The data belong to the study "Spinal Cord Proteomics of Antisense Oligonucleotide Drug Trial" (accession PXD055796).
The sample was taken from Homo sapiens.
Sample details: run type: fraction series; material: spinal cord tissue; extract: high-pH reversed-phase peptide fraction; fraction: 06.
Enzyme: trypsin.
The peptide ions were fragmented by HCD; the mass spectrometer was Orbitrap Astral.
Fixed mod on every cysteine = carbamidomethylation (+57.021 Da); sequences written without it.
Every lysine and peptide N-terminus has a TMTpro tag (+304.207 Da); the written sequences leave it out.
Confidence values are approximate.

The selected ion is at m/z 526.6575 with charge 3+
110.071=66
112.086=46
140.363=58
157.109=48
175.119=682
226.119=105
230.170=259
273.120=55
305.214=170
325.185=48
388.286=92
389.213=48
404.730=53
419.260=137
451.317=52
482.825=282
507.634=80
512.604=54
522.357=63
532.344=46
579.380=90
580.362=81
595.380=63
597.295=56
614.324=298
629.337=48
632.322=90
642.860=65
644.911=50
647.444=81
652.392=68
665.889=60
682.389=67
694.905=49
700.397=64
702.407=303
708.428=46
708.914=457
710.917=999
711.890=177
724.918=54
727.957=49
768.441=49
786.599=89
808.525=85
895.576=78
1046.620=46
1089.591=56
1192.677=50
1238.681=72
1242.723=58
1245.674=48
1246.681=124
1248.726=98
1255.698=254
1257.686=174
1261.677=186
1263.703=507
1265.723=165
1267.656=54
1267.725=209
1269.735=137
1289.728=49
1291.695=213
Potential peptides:
#1 NIKPQVDR (99%)
Chemical formula: C57[13C]14H122N16[15N]4O19; Precursor mass error: -2.5 ppm; Explained intensity: 25%; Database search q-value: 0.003; Organism: Homo sapiens; Observed mass: 1576.951 Da; Order not shown by the fragments: P4-Q5
Peak assignments: 112.086 -> imm(R-NH3); 157.109 -> y1-H2O; 175.119 -> y1; 273.120 -> y2-NH3; 305.214 -> tag ion; 325.185 -> int(PQV); 389.213 -> y3; 419.260 -> b1; 482.825 -> b3++; 532.344 -> b2; 580.362 -> y7++; 595.380 -> b5++; 597.295 -> y5-NH3; 614.324 -> y5; 644.911 -> b6++; 1046.620 -> y6